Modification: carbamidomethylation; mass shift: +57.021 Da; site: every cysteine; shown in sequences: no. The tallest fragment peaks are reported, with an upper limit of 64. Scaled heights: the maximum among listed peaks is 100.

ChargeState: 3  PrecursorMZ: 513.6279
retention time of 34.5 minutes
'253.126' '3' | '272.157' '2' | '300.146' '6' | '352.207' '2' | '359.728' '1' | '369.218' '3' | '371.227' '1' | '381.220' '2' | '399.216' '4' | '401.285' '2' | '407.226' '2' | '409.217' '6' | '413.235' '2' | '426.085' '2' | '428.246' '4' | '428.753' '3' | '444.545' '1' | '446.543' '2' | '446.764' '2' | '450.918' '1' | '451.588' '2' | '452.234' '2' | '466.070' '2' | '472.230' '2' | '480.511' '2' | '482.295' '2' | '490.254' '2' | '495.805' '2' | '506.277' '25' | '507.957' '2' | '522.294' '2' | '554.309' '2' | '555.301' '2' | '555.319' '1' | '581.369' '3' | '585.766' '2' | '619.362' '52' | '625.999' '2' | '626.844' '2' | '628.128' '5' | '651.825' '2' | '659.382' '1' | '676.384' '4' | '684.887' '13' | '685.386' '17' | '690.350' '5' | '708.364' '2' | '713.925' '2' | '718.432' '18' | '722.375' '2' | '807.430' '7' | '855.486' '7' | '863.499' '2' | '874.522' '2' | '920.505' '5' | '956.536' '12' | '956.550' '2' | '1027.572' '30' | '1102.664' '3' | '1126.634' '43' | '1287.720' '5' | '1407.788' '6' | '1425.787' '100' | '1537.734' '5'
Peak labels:
y2 253.13
a3 272.16
int VATH 409.22
b4 413.24
y7²⁺ 428.25
y4 506.28
prec-NH3³⁺ 507.96
y10-NH3²⁺ 555.32
y5 619.36
y12-NH3²⁺ 676.38
y12²⁺ 684.89
y12²⁺+i 685.39
y6 718.43
y7 855.49
b9 920.51
y8 956.54
y9 1027.57
y10 1126.63
y13-H2O 1407.79
y13 1425.79
Top candidate: LGELVATHVIPRPH [0.99]
Mods: none; Molecular formula: C70H115N21O18; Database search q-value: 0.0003; Observed mass: 1537.862 Da; Peptide ends: one end was not made by the enzyme

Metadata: enzyme=trypsin.